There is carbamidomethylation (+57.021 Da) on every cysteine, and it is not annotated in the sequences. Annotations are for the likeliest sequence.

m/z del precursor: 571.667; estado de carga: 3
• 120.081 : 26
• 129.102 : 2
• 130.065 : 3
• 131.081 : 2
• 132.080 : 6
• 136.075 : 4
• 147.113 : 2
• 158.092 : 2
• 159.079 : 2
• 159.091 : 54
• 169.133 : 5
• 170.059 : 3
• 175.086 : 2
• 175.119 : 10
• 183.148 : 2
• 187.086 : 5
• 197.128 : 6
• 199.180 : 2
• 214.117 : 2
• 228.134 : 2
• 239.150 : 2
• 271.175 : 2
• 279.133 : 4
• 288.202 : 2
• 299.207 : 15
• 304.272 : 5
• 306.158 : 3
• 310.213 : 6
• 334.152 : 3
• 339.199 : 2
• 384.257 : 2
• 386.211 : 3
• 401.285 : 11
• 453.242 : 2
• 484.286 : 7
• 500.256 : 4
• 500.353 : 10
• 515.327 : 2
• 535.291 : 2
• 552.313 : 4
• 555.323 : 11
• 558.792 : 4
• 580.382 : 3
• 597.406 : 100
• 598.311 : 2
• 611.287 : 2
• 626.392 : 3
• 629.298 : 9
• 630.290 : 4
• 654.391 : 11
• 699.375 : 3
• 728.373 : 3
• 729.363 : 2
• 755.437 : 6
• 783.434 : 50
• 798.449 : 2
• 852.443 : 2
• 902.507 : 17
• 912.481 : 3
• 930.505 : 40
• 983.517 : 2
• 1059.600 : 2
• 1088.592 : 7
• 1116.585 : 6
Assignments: {"y1+ +R": 175.119, "y2+ +L": 288.202, "y3+ +L": 401.285, "y4+ +V": 500.353, "y5+ +P": 597.406, "y5++": 299.207, "y8+ +EFW": 1059.600, "b4+": 484.286, "b5+ +A": 555.323, "b6+ +V": 654.391, "b7+ +E": 783.434, "b8+ +F": 930.505, "b9+ +W": 1116.585, "b9++": 558.792, "y1-NH3+": 158.092, "y2-NH3+": 271.175, "y3-NH3+": 384.257, "y5-NH3+": 580.382, "y13-H2O++": 798.449, "b2-NH3+": 239.150, "b2-NH3++": 120.081, "b10-H2O++": 598.311, "a6+": 626.392, "a7+": 755.437, "a8+": 902.507, "a9+": 1088.592, "internal-PV-CO": 169.133, "internal-PV": 197.128, "internal-FW-CO": 306.158, "internal-PVL": 310.213, "internal-FW": 334.152, "imm W": 159.091}
Hits: {"VRLDAVEFWPVLLR": "99%"}
Molecular formula: C82H129N21O19 | Cleavages seen: 10 of 13 | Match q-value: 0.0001 | Protein match: HEAT repeat-containing protein (TGGT1_216590, S7UM02) | Residues: 363-376 | Protein's organism: Toxoplasma gondii | Observed mass: 1711.979 Da | Order not fixed by the main ion series: V1-D4

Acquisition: Taxon: Toxoplasma gondii GT1. Digested with trypsin. Instrument: Q Exactive.